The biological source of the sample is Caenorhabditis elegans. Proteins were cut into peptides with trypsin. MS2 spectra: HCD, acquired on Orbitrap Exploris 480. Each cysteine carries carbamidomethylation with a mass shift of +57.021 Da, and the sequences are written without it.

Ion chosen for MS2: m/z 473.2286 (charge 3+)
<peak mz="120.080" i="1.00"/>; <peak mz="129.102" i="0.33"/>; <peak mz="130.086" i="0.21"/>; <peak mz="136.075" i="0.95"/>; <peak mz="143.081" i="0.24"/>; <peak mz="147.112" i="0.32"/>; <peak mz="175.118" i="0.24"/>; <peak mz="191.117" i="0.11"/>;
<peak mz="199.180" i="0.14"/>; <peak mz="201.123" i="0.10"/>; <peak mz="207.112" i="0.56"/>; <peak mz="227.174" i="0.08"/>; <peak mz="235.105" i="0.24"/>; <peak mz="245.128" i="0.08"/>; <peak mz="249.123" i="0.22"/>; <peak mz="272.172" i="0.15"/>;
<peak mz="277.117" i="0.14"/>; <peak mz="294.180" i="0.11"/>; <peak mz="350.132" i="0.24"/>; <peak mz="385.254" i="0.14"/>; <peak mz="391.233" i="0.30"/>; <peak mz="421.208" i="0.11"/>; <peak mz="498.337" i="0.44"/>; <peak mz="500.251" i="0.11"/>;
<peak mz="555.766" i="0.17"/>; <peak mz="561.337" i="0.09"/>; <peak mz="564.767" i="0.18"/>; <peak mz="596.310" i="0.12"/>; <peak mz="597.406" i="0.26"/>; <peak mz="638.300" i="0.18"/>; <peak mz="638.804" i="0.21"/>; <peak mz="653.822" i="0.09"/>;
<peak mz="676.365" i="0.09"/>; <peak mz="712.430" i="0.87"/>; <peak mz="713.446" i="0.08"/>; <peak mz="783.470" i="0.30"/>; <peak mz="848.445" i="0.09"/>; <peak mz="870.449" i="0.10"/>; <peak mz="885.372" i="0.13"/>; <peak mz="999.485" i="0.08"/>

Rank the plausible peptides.
1. AAFEEGHDGLPFK 99%

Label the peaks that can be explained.
120.080 (Imm-F); 129.102 (y1-H2O); 130.086 (y1-NH3); 143.081 (b2); 147.112 (y1); 294.180 (y2); 391.233 (y3); 500.251 (y9²⁺); 555.766 (y10-H2O²⁺); 561.337 (y5); 564.767 (y10²⁺); 638.300 (y11²⁺); 638.804 (y11²⁺ 13C); 676.365 (y6); 870.449 (y8); 999.485 (y9)

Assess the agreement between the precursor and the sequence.
Calc. m/z 473.2297, error -2.4 ppm.

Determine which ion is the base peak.
m/z 120.080 = Imm-F; the immonium ion of phenylalanine.

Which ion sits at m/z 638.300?
m/z 638.300 is labelled y11²⁺, which refers to the last 11 residues (FEEGHDGLPFK), charge 2+.